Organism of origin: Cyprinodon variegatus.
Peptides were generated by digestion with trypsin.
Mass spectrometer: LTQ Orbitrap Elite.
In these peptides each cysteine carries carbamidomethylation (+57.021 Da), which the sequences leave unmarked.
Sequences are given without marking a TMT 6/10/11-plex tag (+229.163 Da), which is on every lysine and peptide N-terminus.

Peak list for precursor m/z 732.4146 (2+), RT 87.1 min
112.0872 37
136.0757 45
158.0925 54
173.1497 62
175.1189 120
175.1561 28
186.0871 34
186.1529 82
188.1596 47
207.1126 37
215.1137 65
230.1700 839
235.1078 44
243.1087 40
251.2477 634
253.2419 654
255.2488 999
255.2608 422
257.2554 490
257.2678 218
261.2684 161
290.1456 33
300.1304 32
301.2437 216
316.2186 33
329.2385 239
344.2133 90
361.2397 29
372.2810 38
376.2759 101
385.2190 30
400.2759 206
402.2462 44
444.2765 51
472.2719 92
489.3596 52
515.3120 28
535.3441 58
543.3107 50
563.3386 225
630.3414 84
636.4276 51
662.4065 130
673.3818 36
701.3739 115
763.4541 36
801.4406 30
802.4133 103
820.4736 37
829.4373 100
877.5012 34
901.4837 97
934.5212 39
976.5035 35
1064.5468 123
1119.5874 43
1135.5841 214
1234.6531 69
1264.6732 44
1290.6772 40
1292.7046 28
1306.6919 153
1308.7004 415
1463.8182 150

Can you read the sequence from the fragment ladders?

A neutral mass of 1462.815 Da follows from the precursor at m/z 732.4146 with charge 2+.

Starting from water plus a proton (19.018), the y series reads from the C-terminus:
y1 175.1189: +156.1011 = R
y(n) 402.2462: +227.1273 = a mass that would fit A + R, or L/I + N, or Q + V
y(n) 701.3739: +299.1277 = unidentified residues
y(n) 802.4133: +101.0394 = T
y(n) 901.4837: +99.0704 = V
y(n) 1064.5468: +163.0631 = Y
y(n) 1135.5841: +71.0373 = A
Taking the last y ion from MH+ leaves 328.24 = V with the terminal +229.16

b ions: N-terminus first, starting mass one proton (1.007):
b1 329.2385: +328.2312 = V with the terminal +229.16
b2 400.2759: +71.0374 = A
b3 563.3386: +163.0627 = Y
b4 662.4065: +99.0679 = V
b5 763.4541: +101.0476 = T
b6 820.4736: +57.0195 = G
b7 877.5012: +57.0276 = G
b8 934.5212: +57.0200 = G

From b 934.5212, y 402.2462 and the neutral mass: 128.06 = Q

Putting the steps together: VAYVTGGGQ(227.1273 Da)R. This is not a full sequence.

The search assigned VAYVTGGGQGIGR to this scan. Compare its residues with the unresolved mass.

227.1273 Da is GIG, whose residues add up to 227.127.
Total: 1462.810 Da calculated, 1462.815 Da from the precursor.

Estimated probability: 99%
Peak labels:
112.09  R-NH3 immonium
136.08  Y immonium
158.09  y1-NH3+
175.12  y1+
215.11  y2-NH3+
230.17  tag ion
243.11  internal GGQ
300.13  internal GGGQ
301.24  a1+
329.24  b1+
372.28  a2+
385.22  y4-NH3+
400.28  b2+
402.25  y4+
535.34  a3+
563.34  b3+
662.41  b4+
701.37  y8+
763.45  b5+
802.41  y9+
820.47  b6+
877.50  b7+
901.48  y10+
934.52  b8+
1064.55  y11+
1135.58  y12+
1463.82  precursor+
Probably co-isolated: NQASAQFLK/2 at m/z 732.93, with y1+ 376.28, b2+ 472.27, y2+ 489.36, b3+ 543.31, b4+ 630.34, y3+ 636.43, b6+ 829.44, b7+ 976.50